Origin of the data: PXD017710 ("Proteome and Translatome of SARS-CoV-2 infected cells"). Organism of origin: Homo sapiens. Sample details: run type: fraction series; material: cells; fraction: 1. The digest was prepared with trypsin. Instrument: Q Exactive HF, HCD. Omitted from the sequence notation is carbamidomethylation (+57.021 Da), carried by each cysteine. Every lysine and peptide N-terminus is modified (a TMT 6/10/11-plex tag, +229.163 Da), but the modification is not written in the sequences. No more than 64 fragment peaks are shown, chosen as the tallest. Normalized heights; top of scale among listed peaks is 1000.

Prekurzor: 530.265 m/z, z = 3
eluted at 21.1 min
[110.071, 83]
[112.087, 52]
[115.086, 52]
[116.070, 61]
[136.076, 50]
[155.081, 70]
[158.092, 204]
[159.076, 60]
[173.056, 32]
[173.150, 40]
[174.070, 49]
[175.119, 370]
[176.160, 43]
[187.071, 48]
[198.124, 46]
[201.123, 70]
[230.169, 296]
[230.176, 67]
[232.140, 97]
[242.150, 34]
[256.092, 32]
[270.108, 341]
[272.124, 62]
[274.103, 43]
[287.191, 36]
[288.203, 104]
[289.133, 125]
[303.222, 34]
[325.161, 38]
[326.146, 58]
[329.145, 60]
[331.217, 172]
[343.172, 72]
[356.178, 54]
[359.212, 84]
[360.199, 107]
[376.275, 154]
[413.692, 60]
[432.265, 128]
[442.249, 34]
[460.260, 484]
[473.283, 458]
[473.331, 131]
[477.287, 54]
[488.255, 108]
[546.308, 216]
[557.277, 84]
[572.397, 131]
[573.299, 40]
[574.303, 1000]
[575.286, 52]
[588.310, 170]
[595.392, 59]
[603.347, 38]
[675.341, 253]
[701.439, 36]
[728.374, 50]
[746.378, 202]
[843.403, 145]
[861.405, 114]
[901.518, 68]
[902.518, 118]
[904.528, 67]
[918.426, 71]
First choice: TENPGDASDLQGR [near certain, 99%]
Calculated monoisotopic mass: 1587.7692 Da
Share of listed intensity explained: 70%
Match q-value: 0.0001
Source protein: Periplakin (PPL, O60437)
Protein's organism: Homo sapiens
Observed mass: 1587.773 Da
Order taken from the database: none
Peak identities: 112.087 [Imm-R-NH3], 155.081 [PG internal], 158.092 [y1-NH3], 159.076 [AS internal], 173.056 [GD internal], 175.119 [y1], 187.071 [DA internal], 230.169 [whole tag], 232.140 [y2], 242.150 [LQ internal], 256.092 [DAS-H2O internal], 270.108 [PGD internal], 274.103 [DAS internal], 303.222 [a1], 331.217 [b1], 343.172 [y3-NH3], 360.199 [y3], 432.265 [a2], 442.249 [b2-H2O], 460.260 [b2], 473.283 [y4], 546.308 [a3], 557.277 [b3-NH3], 574.303 [b3], 588.310 [y5], 675.341 [y6], 728.374 [b5], 746.378 [y7], 843.403 [b6], 861.405 [y8], 918.426 [y9]